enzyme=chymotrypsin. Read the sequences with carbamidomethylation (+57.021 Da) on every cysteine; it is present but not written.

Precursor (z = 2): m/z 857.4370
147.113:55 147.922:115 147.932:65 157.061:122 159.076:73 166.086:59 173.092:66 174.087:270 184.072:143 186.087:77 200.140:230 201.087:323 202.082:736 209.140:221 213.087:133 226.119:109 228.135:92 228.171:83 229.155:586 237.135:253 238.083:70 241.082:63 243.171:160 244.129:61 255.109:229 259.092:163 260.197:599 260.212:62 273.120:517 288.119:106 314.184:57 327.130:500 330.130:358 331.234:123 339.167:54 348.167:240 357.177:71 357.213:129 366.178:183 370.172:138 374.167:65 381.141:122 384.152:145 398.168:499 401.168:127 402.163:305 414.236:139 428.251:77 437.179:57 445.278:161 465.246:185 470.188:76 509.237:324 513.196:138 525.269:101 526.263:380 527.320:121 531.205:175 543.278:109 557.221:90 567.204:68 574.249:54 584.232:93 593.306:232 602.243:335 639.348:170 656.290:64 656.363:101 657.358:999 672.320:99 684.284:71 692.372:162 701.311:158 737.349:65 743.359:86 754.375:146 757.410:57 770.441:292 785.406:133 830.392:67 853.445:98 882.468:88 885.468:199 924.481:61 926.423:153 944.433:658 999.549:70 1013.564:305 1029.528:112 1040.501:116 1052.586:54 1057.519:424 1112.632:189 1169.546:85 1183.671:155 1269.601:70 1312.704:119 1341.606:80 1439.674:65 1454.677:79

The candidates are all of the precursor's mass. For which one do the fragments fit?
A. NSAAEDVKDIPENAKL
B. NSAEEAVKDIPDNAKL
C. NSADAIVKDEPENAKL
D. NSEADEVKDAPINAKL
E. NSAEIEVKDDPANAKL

B. Matched b and y ions stand at 7 for A, 20 for B, 7 for C, 9 for D and 10 for E.

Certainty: near certain
Fragment matches:
m/z 159.076: int. SA
m/z 173.092: int. AE-CO
m/z 174.087: a2
m/z 184.072: b2-H2O
m/z 186.087: int. NA
m/z 200.140: int. AK
m/z 201.087: int. AE
m/z 202.082: b2
m/z 213.087: int. PD
m/z 228.171: int. VK
m/z 241.082: int. EE-H2O
m/z 243.171: y2-NH3
m/z 244.129: int. KD
m/z 255.109: b3-H2O
m/z 259.092: int. EE
m/z 260.197: y2
m/z 273.120: b3
m/z 288.119: int. SAE
m/z 314.184: int. NAK
m/z 327.130: int. PDN
m/z 330.130: int. AEE
m/z 331.234: y3
m/z 357.213: int. KDI
m/z 374.167: a4
m/z 384.152: b4-H2O
m/z 398.168: int. PDNA
m/z 401.168: int. AEEA
m/z 402.163: b4
m/z 414.236: int. AVKD
m/z 428.251: y4-NH3
m/z 445.278: y4
m/z 513.196: b5-H2O
m/z 526.263: int. PDNAK
m/z 531.205: b5
m/z 543.278: y5-NH3
m/z 574.249: a6
m/z 584.232: b6-H2O
m/z 602.243: b6
m/z 639.348: y6-H2O
m/z 657.358: y6
m/z 684.284: b7-NH3
m/z 701.311: b7
m/z 770.441: y7
m/z 885.468: y8
m/z 926.423: b9-H2O
m/z 944.433: b9
m/z 1013.564: y9
m/z 1029.528: a10
m/z 1057.519: b10
m/z 1112.632: y10
m/z 1183.671: y11
m/z 1269.601: b12
m/z 1312.704: y12
m/z 1454.677: b14